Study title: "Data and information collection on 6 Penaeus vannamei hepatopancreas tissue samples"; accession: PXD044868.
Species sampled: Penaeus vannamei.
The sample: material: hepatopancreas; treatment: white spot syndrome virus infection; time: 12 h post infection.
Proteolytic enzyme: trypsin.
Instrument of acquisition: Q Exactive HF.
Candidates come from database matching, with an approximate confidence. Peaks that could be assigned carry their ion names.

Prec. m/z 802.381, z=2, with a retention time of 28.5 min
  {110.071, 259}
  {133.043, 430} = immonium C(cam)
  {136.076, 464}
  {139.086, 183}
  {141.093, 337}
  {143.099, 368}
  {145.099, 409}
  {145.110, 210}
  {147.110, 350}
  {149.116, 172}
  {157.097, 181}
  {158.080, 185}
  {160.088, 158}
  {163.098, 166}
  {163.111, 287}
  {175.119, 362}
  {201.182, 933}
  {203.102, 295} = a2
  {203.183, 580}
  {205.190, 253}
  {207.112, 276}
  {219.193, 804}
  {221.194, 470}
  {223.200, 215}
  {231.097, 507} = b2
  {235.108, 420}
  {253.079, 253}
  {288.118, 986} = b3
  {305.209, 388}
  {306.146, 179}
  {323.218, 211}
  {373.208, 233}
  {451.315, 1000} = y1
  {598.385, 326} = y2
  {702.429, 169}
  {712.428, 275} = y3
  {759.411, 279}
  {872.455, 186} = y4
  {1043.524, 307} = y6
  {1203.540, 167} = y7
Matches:
#1 TEGLC[+57.0215]GNC[+57.0215]NFK[+304.2054]: firm
Elemental formula: C59[13C]7H106N19[15N]O22S2
Explained intensity: 31%
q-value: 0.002
Measured neutral mass: 1602.747 Da